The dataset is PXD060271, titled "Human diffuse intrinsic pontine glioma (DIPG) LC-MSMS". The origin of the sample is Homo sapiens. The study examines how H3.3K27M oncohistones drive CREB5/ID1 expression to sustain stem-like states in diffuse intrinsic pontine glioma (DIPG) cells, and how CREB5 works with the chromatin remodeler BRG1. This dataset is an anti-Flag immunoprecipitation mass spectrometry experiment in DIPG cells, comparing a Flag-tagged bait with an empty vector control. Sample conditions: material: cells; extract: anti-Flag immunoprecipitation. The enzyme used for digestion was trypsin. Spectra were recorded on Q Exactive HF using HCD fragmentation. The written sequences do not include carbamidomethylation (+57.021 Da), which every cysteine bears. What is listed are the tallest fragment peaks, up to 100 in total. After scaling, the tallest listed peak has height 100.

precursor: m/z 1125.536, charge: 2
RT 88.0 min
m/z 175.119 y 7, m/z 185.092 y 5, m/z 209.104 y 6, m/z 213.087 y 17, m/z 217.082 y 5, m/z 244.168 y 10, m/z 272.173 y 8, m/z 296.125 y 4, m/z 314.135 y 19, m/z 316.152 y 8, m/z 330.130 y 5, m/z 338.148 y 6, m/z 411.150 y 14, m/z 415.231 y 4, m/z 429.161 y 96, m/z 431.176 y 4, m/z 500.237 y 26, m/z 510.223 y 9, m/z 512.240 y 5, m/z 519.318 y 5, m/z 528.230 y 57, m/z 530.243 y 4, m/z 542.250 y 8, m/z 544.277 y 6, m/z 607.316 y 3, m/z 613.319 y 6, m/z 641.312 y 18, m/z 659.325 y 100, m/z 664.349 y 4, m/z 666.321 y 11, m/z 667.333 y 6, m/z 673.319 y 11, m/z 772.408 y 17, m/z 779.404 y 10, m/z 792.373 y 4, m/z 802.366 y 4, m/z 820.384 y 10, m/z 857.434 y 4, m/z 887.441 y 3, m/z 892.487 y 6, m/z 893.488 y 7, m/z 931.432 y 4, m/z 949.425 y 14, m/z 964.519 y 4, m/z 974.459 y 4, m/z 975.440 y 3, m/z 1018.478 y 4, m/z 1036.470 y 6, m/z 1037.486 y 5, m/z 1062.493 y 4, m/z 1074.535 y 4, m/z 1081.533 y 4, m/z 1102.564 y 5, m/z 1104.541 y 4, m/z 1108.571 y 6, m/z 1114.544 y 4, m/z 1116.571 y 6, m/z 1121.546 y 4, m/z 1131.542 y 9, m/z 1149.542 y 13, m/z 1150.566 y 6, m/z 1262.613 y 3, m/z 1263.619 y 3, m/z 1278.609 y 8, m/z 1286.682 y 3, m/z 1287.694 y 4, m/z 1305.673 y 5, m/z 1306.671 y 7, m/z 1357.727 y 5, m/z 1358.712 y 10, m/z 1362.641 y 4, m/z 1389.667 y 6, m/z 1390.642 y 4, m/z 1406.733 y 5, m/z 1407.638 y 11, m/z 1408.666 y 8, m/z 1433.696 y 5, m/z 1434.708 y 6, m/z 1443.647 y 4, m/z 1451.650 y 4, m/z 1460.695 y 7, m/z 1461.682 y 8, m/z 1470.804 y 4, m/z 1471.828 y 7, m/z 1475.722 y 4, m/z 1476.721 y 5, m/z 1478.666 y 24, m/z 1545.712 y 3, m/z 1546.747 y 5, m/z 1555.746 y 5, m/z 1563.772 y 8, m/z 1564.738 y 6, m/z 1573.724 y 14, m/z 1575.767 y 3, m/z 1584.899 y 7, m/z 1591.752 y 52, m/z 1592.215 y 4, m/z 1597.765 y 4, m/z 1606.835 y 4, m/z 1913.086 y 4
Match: GTKQEEFESIEEALPDTDVL - confident, 99%
Modified residues: none
Calculated mass: 2249.0587 Da
Protein's organism: Homo sapiens
Peptide ends: one end was not made by the enzyme
Ion assignments:
296.13 internal PDT-18
314.14 internal PDT
316.15 internal TDV
330.13 internal EEA
415.23 b4
429.16 internal PDTD
431.18 internal DTDV
528.23 internal PDTDV
544.28 b5
641.31 y6-18
659.33 y6
673.32 b6
772.41 y7
802.37 b7-18
820.38 b7
931.43 b8-18
949.43 b8
1036.47 b9
1037.49 y18-18(2+)
1121.55 a10
1131.54 b10-18
1149.54 b10
1278.61 b11
1407.64 b12
1478.67 b13
1573.72 b14-18
1591.75 b14